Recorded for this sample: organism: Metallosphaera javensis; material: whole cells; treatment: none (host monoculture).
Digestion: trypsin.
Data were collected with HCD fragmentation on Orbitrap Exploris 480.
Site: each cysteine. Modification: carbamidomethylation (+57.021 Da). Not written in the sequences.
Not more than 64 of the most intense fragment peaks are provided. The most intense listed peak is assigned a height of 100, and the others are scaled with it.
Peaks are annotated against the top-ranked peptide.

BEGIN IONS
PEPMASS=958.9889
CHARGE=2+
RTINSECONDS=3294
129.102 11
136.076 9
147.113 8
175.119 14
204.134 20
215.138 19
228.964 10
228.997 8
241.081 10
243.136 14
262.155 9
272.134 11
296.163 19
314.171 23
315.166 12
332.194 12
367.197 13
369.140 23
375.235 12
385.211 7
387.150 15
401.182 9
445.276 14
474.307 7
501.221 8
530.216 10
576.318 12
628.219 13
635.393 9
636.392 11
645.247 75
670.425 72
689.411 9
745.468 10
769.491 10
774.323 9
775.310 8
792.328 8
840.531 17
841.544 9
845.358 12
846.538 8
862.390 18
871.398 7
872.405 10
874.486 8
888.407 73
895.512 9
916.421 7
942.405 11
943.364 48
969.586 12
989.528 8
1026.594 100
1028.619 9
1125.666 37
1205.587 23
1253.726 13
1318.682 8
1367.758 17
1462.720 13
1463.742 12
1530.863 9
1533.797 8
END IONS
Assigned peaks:
175.119 → y1 +R
262.155 → y2 +S
375.235 → y3 +L
474.307 → y4 +V
670.425 → y6 +PV
769.491 → y7 +V
840.531 → y8 +A
969.586 → y9 +E
1026.594 → y10 +G
1125.666 → y11 +V
1253.726 → y12 +Q
1367.758 → y13 +N
387.150 → b3 +EEQ
792.328 → b6 +YNQ
241.081 → b2-H2O
369.140 → b3-H2O
136.076 → imm(Y)
What it could be:
* EEQYNQVGEAVPVVLSR (confident)
Modified residues: none
Molecular formula: C83H133N23O29
Calculated mass: 1915.9640 Da
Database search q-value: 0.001
Stretches of unproven order: E1-Q3, P12-V13